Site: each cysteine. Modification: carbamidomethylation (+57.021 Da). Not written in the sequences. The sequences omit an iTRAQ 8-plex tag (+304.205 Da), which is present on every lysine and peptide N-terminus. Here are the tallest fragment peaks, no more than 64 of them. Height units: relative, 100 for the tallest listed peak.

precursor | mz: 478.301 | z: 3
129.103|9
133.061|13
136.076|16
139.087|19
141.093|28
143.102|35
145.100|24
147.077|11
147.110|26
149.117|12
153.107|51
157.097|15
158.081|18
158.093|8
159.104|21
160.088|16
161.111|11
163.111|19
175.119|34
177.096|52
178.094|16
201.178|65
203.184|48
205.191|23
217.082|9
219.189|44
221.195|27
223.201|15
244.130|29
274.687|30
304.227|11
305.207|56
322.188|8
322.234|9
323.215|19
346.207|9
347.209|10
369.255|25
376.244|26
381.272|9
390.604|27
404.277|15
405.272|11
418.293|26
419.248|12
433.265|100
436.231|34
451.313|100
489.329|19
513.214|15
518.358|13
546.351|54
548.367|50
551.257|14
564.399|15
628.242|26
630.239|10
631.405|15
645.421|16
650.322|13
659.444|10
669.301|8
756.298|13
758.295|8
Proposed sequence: QIIEPPK
Match confidence: 0.95
Alternatives: nothing close
Mods: only the fixed ones
Elemental formula: C52[13C]14H113N15[15N]2O17
Monoisotopic mass: 1431.8911 Da
Explained intensity: 26%
Neutral mass: 1431.881 Da
Order taken from the database: none
Peak labels: 274.687 = y2++, 323.215 = y3++, 405.272 = a1+, 433.265 = b1+, 451.313 = y1+, 518.358 = a2+, 546.351 = b2+, 548.367 = y2+, 645.421 = y3+, 659.444 = b3+

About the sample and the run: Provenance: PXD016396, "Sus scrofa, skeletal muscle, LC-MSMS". The sample was prepared from Sus scrofa domesticus. Sample conditions: run type: fraction series; strain: Duroc x Landrace x Large White crossbred; material: longissimus dorsi skeletal muscle; multiplexed diets: control (1.31% lysine), lysine deficiency (0.83% lysine), lysine rescue, pooled reference; fraction: 12. Digestion was done with trypsin. Note that the data were acquired on Orbitrap Fusion with HCD fragmentation.